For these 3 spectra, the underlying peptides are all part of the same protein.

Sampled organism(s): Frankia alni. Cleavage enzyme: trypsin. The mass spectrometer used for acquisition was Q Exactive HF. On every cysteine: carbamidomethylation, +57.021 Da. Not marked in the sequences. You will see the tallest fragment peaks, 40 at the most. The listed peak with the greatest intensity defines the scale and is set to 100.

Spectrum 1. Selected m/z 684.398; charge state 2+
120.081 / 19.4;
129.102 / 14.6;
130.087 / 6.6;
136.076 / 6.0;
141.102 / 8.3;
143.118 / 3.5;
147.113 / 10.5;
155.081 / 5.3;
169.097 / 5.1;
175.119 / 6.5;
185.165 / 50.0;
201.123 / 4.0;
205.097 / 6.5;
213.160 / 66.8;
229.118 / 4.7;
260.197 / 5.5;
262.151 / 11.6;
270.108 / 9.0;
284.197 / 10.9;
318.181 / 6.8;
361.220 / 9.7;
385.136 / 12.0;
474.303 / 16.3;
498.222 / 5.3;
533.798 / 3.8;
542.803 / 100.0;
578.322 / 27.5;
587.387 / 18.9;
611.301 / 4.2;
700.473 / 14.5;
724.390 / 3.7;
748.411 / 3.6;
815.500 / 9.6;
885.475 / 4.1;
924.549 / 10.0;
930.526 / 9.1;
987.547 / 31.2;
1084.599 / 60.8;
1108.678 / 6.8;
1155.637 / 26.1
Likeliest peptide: LVAPGDDLLLVSR (confidence 99%)
Peak assignments:
int(AP-CO): 141.102
int(PG): 155.081
int(AP): 169.097
y1: 175.119
a2: 185.165
int(DL-CO): 201.123
b2: 213.160
int(DL): 229.118
y2: 262.151
int(PGD): 270.108
b3: 284.197
y3: 361.220
int(PGDD): 385.136
y4: 474.303
int(PGDDL): 498.222
y10-H2O++: 533.798
y10++: 542.803
y11++: 578.322
y5: 587.387
int(PGDDLL): 611.301
y6: 700.473
y7: 815.500
y8: 930.526
y9: 987.547
y10: 1084.599
y11: 1155.637

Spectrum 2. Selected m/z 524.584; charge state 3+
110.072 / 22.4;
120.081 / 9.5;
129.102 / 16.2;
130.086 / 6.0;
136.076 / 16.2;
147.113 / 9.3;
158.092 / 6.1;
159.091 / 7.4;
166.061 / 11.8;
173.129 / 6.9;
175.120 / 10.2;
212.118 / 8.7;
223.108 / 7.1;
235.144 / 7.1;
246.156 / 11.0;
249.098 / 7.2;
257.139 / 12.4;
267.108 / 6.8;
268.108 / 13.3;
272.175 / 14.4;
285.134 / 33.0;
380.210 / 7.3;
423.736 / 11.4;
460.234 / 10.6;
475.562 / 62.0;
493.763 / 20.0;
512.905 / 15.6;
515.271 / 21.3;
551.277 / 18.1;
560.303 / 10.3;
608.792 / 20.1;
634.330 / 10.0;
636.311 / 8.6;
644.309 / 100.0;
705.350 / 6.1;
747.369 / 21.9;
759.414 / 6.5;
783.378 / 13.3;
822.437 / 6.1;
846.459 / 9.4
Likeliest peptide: FHADDEQLRPMGR (confidence 99%)
Peak assignments:
H immonium: 110.072
F immonium: 120.081
y1-NH3: 158.092
y1: 175.120
a2: 257.139
b2: 285.134
y4: 460.234
y12+++: 475.562
y8++: 493.763
y9++: 551.277
y10++: 608.792
y11++: 644.309

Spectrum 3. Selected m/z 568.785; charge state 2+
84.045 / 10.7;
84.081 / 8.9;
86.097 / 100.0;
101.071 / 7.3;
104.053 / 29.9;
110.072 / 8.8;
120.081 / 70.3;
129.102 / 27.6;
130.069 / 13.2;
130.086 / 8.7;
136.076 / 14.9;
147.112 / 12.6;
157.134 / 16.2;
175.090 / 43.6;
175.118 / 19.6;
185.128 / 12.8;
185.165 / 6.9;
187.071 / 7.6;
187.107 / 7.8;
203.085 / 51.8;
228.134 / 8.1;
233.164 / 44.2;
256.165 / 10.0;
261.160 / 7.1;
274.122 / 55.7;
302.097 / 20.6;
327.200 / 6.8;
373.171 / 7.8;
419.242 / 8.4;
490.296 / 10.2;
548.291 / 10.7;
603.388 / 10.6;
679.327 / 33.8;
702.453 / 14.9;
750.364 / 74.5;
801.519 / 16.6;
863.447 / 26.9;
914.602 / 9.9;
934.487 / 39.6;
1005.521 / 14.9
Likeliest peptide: MAALAMEMLR (confidence 99%)
Peak assignments:
E-H2O immonium: 84.045
L/I immonium: 86.097
M immonium: 104.053
int(AL-CO): 157.134
a2: 175.090
y1: 175.118
int(AL): 185.128
b2: 203.085
int(AAL): 256.165
b3: 274.122
int(AALA): 327.200
y3: 419.242
y4: 548.291
y5: 679.327
y6: 750.364
y7: 863.447
y8: 934.487
y9: 1005.521

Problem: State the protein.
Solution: DNA gyrase subunit A (gyrA, Q0RUP1).

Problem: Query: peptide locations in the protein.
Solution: MAALAMEMLR (132-141), LVAPGDDLLLVSR (661-673), FHADDEQLRPMGR (680-692).

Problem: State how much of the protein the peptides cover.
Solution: Residue count: 36 covered of 834 total (4%).